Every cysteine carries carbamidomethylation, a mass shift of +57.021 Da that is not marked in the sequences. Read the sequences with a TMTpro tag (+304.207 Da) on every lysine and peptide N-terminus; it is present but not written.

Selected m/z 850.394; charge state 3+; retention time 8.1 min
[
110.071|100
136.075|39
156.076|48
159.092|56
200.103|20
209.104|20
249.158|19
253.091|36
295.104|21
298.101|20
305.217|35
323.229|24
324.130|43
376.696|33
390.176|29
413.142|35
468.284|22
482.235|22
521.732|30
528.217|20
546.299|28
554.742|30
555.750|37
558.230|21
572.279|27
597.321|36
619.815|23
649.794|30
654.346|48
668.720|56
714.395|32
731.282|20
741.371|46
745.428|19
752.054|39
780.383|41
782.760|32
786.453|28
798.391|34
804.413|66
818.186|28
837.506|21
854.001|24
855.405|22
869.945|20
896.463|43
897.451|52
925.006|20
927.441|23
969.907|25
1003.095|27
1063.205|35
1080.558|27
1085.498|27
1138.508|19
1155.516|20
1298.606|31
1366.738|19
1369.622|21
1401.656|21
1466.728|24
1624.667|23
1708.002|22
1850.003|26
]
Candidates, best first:
  YEGSGEDGGAAAQSLYIAN[+0.9840]HAY (prob. 60%)
  YEGSGEDGGAAAQ[+0.9840]SLYIANHAY (prob. 20%)
Measured neutral mass: 2548.160 Da
Assignments for the first candidate: 110.071 [imm(H)], 136.075 [imm(Y)], 200.103 [internal-GAA], 305.217 [intact tag], 324.130 [internal-AN[+0.9840]H], 390.176 [y3], 468.284 [b1], 597.321 [b2], 654.346 [b3], 741.371 [b4], 780.383 [b5-H2O], 798.391 [b5], 927.441 [b6], 1138.508 [b9-H2O], 1298.606 [b11], 1369.622 [b12]

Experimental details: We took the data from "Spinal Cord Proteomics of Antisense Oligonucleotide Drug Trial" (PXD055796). The sample was sourced from Homo sapiens. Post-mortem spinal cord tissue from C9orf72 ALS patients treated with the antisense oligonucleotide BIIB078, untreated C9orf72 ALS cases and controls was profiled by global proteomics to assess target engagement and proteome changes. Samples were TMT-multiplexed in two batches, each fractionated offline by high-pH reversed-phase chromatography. The digestion used trypsin. Tandem mass spectra were obtained on Orbitrap Astral by means of HCD fragmentation.